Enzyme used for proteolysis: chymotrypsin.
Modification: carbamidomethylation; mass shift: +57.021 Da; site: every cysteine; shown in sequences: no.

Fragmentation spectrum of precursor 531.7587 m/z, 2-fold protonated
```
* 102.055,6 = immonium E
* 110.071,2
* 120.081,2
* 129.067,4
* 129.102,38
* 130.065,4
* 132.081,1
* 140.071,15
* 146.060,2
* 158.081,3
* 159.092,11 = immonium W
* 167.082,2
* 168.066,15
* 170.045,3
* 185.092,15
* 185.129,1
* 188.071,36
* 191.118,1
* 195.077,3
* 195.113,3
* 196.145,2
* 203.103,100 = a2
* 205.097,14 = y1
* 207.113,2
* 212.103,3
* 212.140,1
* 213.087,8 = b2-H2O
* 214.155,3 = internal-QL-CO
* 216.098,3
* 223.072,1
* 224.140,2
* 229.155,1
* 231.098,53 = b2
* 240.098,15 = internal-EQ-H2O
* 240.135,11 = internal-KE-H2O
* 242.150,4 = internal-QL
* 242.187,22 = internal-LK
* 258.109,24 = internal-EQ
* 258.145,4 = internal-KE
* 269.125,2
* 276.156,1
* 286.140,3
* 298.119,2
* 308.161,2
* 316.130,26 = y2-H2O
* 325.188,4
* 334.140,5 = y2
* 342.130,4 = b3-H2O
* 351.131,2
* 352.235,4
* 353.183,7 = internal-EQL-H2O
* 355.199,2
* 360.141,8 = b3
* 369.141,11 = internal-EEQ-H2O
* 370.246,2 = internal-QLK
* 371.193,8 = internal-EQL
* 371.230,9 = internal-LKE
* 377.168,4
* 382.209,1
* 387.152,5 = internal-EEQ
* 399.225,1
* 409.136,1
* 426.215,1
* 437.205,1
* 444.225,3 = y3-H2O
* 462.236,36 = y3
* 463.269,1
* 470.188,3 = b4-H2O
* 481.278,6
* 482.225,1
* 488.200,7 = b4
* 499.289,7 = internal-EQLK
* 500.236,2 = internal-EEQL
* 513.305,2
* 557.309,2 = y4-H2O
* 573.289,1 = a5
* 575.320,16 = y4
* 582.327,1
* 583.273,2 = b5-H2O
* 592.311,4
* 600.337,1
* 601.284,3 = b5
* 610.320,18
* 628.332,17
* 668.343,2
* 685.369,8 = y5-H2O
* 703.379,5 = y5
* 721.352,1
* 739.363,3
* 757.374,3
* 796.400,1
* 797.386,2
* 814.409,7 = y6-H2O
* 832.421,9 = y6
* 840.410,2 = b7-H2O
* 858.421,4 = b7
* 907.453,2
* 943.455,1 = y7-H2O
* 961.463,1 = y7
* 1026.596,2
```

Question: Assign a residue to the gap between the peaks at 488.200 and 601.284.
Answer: The separation is 113.084, consistent with leucine or isoleucine (L/I) at residue mass 113.084.

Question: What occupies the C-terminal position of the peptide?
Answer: Tryptophan, i.e. W.

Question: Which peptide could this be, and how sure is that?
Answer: TEEQLKEW
Match confidence: very high

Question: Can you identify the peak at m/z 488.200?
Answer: m/z 488.200 corresponds to b4, i.e. the first 4 residues (TEEQ), charge 1+.

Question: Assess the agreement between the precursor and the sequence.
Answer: Theory gives m/z 531.7587; the error is then -0.1 ppm.

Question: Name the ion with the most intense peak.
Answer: Assignment for m/z 203.103: a2, i.e. the first 2 residues (TE), charge 1+, minus CO.

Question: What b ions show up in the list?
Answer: b2, b3, b4, b5 and b7.